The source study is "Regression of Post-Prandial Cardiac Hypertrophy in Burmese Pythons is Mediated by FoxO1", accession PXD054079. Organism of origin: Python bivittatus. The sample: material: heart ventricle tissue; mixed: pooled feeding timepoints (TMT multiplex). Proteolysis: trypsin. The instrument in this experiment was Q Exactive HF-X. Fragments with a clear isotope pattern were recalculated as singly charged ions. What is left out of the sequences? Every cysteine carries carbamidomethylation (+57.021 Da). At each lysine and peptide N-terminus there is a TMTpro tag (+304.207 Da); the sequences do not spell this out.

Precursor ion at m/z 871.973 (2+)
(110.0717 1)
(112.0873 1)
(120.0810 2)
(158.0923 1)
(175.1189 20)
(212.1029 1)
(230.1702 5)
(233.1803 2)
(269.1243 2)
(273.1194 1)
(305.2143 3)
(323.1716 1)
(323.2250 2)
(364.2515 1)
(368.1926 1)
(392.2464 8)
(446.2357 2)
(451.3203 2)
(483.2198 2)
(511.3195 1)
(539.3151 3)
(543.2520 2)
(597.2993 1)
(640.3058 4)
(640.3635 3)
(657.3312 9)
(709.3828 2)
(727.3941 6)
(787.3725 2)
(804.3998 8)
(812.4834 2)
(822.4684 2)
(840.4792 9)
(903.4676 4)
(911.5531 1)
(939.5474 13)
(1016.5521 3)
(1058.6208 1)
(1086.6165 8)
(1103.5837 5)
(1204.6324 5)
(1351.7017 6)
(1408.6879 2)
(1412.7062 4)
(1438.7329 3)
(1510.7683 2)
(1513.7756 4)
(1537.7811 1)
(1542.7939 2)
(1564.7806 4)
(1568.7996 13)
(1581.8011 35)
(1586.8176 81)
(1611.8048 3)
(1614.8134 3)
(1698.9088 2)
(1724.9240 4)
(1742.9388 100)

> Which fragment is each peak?
immonium R-NH3 (112.0873), immonium F (120.0810), y1-NH3 (158.0923), y1 (175.1189), internal PNG (269.1243), y2-NH3 (273.1194), whole tag (305.2143), a1 (364.2515), internal PNGV (368.1926), b1 (392.2464), y4 (446.2357), internal PNGVD (483.2198), a2 (511.3195), b2 (539.3151), y5-NH3 (543.2520), y6-NH3 (640.3058), b3 (640.3635), y6 (657.3312), b4-H2O (709.3828), b4 (727.3941), y7-NH3 (787.3725), y7 (804.3998), a5 (812.4834), b5-H2O (822.4684), b5 (840.4792), y8 (903.4676), a6 (911.5531), b6 (939.5474), y9 (1016.5521), a7 (1058.6208), b7 (1086.6165), y10 (1103.5837), y11 (1204.6324), y12 (1351.7017), prec (1742.9388)

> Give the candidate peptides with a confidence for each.
SFTSLVFPNGVDR [99%]

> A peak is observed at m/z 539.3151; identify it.
Ion b2 is the peak at m/z 539.3151: the first 2 residues (SF), charge 1+.

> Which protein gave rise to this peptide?
Titin (TTN, A0A9F5I8Y1), residues 30375 to 30387.

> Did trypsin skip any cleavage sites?
Zero.